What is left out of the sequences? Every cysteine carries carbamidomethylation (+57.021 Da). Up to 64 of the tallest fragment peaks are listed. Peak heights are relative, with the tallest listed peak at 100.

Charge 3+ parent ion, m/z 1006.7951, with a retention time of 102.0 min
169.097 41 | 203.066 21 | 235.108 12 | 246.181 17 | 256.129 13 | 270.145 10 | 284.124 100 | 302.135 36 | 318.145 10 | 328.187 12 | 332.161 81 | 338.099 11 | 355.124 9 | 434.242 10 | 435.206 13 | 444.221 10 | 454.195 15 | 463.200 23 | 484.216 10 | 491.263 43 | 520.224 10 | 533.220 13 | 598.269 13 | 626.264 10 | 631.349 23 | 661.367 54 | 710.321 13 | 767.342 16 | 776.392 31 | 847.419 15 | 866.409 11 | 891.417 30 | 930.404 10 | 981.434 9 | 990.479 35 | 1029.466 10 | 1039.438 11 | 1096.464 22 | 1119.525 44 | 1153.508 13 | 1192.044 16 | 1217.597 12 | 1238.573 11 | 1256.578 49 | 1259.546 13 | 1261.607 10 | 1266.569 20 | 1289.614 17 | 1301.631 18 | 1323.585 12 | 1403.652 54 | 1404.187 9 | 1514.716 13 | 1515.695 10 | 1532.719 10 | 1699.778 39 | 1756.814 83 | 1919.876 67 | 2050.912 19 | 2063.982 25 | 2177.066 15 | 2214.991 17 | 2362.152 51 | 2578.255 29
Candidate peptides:
1. N(+0.98)SVFSTPAYMYGPAQFHEVDDGIGGMVK (90%)
Modified residues: deamidation on N1
Chemical formula: C135H196N32O43S2
Monoisotopic mass: 3017.3575 Da
Mass error: +2.0 ppm
Share of listed intensity explained: 64%
Matched peaks:
169.097 41 [PA internal] | 203.066 21 [b(2)] | 235.108 12 [FS internal] | 246.181 17 [y(2)] | 256.129 13 [?] | 270.145 10 [TPA internal] | 284.124 100 [b(3)-H2O] | 302.135 36 [b(3)] | 318.145 10 [YGP internal] | 328.187 12 [?] | 332.161 81 [PAY internal] | 338.099 11 [?] | 355.124 9 [?] | 434.242 10 [y(4)] | 435.206 13 [?] | 444.221 10 [PAQF internal] | 454.195 15 [?] | 463.200 23 [PAYM internal] | 484.216 10 [?] | 491.263 43 [y(5)] | 520.224 10 [?] | 533.220 13 [?] | 598.269 13 [?] | 626.264 10 [PAYMY internal] | 631.349 23 [?] | 661.367 54 [y(7)] | 710.321 13 [PAQFHE internal] | 767.342 16 [?] | 776.392 31 [y(8)] | 847.419 15 [?] | 866.409 11 [?] | 891.417 30 [y(9)] | 930.404 10 [?] | 981.434 9 [?] | 990.479 35 [y(10)] | 1029.466 10 [?] | 1039.438 11 [?] | 1096.464 22 [?] | 1119.525 44 [y(11)] | 1153.508 13 [?] | 1192.044 16 [?] | 1217.597 12 [?] | 1238.573 11 [y(12)-H2O] | 1256.578 49 [y(12)] | 1259.546 13 [?] | 1261.607 10 [?] | 1266.569 20 [?] | 1289.614 17 [?] | 1301.631 18 [?] | 1323.585 12 [?] | 1403.652 54 [y(13)] | 1404.187 9 [?] | 1514.716 13 [y(14)-NH3] | 1515.695 10 [?] | 1532.719 10 [?] | 1699.778 39 [y(16)] | 1756.814 83 [y(17)] | 1919.876 67 [y(18)] | 2050.912 19 [y(19)] | 2063.982 25 [?] | 2177.066 15 [?] | 2214.991 17 [?] | 2362.152 51 [?] | 2578.255 29 [?]

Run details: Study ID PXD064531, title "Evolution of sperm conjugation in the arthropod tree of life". The proteins had been digested by trypsin. Analysis was carried out on Orbitrap Fusion Lumos.